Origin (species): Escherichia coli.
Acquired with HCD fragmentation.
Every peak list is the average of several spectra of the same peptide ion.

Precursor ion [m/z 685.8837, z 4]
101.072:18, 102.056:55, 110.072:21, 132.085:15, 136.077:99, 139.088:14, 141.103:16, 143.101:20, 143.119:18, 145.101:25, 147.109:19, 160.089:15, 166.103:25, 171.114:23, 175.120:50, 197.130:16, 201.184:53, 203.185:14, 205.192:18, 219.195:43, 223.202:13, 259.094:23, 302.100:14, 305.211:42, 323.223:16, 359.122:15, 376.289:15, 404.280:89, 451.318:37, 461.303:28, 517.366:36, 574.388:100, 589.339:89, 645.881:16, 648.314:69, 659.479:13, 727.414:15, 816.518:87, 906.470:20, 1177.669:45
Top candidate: [+304.2054]-VLGLELGADDYLPK[+304.2054]PFNDR 99%
PTMs: an iTRAQ 8-plex tag on the N-terminus and an iTRAQ 8-plex tag on K14
Monoisotopic mass: 2739.5057 Da
Bonds covered: 10 of 18
Fragment ions: Imm-E at 102.056, Imm-Y at 136.077, int LG-CO at 143.119, int LG at 171.114, y1 at 175.120, int ADD at 302.100, tag ion at 305.211, int GADD at 359.122, a1 at 376.289, b1 at 404.280, b2 at 517.366, b3 at 574.388, y7 2+ at 589.339, y8 2+ at 645.881, y5 at 648.314, y9 2+ at 727.414, b5 at 816.518, y13 2+ at 906.470, y7 at 1177.669